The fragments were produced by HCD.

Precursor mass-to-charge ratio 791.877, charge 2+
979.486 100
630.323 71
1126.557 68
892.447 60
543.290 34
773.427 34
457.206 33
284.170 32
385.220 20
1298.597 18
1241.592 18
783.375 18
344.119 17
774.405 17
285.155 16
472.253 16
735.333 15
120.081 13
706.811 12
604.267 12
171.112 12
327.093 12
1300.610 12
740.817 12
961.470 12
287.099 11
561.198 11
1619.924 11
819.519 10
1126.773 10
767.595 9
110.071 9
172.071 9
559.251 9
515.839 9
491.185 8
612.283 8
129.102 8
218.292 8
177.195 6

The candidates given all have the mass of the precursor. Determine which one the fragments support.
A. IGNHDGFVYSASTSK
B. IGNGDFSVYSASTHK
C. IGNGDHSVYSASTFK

B, i.e. IGNGDFSVYSASTHK. Per candidate, the matched b and y ions number 4 for A, 15 for B and 7 for C.

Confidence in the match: very high
Assigned peaks:
immonium H	110.07
immonium F	120.08
y1-H2O+	129.10
b2+	171.11
int(GN)	172.07
y2+	284.17
b3+	285.16
int(NGD)	287.10
int(GNGD)	344.12
y3+	385.22
b5+	457.21
y4+	472.25
y5+	543.29
b6+	604.27
y11-H2O++	612.28
y6+	630.32
y14++	735.33
prec-NH3++	783.38
y8+	892.45
y9-H2O+	961.47
y9+	979.49
y10+	1126.56
y11+	1241.59
y12+	1298.60